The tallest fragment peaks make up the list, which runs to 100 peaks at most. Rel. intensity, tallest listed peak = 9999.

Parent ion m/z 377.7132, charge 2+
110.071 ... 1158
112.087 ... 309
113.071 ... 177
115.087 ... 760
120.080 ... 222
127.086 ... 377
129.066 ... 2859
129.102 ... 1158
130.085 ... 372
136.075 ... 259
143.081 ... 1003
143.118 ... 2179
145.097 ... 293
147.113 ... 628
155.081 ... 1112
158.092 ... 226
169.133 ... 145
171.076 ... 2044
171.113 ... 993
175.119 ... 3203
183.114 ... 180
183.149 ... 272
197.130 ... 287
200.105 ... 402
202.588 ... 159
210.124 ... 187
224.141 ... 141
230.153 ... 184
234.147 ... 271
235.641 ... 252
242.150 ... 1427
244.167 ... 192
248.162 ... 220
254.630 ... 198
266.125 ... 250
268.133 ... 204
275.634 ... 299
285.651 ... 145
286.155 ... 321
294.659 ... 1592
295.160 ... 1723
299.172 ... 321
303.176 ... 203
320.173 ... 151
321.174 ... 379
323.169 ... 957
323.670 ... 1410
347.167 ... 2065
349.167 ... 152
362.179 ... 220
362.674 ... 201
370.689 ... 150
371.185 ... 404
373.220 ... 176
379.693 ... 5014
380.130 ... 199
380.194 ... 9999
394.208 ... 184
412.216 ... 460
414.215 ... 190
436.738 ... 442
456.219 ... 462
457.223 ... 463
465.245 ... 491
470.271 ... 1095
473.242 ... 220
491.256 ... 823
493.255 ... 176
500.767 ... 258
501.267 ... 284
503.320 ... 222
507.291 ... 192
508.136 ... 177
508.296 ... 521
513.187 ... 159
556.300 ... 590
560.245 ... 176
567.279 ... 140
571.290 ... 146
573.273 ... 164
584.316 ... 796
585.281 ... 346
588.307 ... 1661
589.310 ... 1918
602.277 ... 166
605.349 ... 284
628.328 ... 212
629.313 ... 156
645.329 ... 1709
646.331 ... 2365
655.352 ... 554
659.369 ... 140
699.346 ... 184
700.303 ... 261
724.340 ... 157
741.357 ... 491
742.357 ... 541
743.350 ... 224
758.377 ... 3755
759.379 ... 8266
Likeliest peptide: VANPTRP, fairly confident
Formula: C32H55N11O10
Theoretical neutral mass: 753.4133 Da
Backbone bonds with an ion: 4 of 6
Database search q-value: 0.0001
Species: Bos taurus
Peak labels: 112.087: immonium R-NH3; 143.118: a2; 171.113: b2; 235.641: y4++; 268.133: b3-NH3; 373.220: y3; 465.245: b5-H2O; 470.271: y4; 584.316: y5; 655.352: y6

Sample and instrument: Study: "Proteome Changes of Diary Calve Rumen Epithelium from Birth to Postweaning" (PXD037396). Organism: Bos taurus. Proteins were subjected to digestion with trypsin. Fragmentation: HCD; instrument: Q Exactive HF.